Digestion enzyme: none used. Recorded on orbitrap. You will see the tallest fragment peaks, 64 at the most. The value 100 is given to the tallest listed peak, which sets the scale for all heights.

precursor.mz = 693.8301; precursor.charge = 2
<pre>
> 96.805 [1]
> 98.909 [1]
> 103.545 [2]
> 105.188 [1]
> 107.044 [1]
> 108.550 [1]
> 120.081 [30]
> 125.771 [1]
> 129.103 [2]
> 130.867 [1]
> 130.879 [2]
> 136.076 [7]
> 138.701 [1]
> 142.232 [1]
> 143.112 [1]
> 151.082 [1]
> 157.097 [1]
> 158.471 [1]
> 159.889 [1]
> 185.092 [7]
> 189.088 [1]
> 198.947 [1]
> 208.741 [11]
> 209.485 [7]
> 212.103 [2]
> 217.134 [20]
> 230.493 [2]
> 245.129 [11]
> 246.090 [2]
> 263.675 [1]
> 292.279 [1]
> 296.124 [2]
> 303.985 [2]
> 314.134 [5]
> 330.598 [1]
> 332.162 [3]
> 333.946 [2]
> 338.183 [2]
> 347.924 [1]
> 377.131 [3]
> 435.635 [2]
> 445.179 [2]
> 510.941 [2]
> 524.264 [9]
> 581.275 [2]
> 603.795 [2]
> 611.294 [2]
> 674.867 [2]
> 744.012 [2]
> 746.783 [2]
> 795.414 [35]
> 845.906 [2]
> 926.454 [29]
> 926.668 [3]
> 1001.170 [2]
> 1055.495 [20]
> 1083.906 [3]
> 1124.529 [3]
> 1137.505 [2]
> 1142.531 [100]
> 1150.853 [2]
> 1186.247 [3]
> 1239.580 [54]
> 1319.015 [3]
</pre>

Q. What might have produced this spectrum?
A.
1) FPSEMTGIWRY	99%

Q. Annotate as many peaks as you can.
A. 1142.531 y9, 1239.580 y10, 795.414 y6, 120.081 imm. F, 926.454 y7, 217.134 a2, 1055.495 y8, 245.129 b2, 524.264 y3, 136.076 imm. Y, 185.092 internal PS, 314.134 internal PSE, 1124.529 y9-H2O, 332.162 b3, 338.183 y2, 611.294 y10-H2O(2+), 296.124 internal PSE-H2O, 157.097 internal PS-CO

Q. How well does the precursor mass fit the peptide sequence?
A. The m/z calculates to 693.8292, so the error is +1.3 ppm.

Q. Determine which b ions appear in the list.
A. b2 and b3.